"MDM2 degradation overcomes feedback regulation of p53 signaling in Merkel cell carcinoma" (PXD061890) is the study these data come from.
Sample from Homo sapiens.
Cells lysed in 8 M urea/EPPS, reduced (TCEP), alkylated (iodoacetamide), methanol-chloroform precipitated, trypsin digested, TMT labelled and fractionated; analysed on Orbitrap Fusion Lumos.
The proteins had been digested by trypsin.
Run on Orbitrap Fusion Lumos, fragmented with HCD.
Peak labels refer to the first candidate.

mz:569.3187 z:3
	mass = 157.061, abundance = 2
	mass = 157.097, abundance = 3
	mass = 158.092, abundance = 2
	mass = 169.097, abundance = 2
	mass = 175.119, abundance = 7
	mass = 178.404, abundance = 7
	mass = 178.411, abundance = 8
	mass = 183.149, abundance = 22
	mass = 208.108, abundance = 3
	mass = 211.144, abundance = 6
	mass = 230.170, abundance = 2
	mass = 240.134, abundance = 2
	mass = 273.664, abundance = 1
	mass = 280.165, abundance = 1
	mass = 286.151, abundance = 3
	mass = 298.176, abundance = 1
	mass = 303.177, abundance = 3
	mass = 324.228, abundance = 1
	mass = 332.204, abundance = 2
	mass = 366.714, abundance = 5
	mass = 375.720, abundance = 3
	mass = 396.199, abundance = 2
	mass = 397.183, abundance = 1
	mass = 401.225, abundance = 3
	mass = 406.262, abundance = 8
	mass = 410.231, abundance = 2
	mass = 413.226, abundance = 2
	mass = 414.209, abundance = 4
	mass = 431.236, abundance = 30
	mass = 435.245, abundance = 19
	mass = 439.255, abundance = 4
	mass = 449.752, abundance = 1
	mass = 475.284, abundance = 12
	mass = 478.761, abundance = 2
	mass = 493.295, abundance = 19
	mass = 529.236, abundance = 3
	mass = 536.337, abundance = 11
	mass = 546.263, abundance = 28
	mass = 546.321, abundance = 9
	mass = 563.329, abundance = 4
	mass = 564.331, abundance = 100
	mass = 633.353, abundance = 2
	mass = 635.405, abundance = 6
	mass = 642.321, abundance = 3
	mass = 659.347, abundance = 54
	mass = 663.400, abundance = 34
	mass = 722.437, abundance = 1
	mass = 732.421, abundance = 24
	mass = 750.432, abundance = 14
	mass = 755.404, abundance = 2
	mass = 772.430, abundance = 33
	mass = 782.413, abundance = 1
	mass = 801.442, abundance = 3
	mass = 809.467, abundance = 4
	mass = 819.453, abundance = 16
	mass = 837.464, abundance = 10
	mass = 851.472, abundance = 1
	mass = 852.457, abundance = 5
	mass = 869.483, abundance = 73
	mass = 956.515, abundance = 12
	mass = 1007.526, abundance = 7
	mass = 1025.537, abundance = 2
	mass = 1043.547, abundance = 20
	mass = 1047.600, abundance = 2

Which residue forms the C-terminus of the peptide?
Arginine (R).

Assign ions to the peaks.
- 158.092: y1-NH3
- 175.119: y1
- 183.149: PL-CO internal
- 211.144: PL internal
- 280.165: SPL-H2O internal
- 286.151: y2-NH3
- 298.176: SPL internal
- 303.177: y2
- 324.228: PLL internal
- 406.262: b1
- 413.226: y3-H2O
- 414.209: y3-NH3
- 431.236: y3
- 435.245: y7²⁺
- 439.255: PLLD internal
- 475.284: b2-H2O
- 478.761: y8²⁺
- 493.295: b2
- 529.236: y4-NH3
- 536.337: a3
- 546.263: y4
- 546.321: b3-H2O
- 564.331: b3
- 635.405: a4
- 642.321: y5-NH3
- 659.347: y5
- 663.400: b4
- 722.437: a5
- 732.421: b5-H2O
- 750.432: b5
- 755.404: y6-NH3
- 772.430: y6
- 809.467: a6
- 819.453: b6-H2O
- 837.464: b6
- 851.472: y7-H2O
- 852.457: y7-NH3
- 869.483: y7
- 956.515: y8
- 1025.537: y9-H2O
- 1043.547: y9
- 1047.600: b8

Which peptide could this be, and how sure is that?
  [+304.2071]-TSAVSSPLLDQQR | very strong, 99%

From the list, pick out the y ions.
y1, y2, y3, y4, y5, y6, y7, y8 and y9.

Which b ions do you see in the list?
b1, b2, b3, b4, b5, b6 and b8.

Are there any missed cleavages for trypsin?
No site was missed.

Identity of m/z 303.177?
The ion y2 accounts for m/z 303.177: the last 2 residues (QR), charge 1+.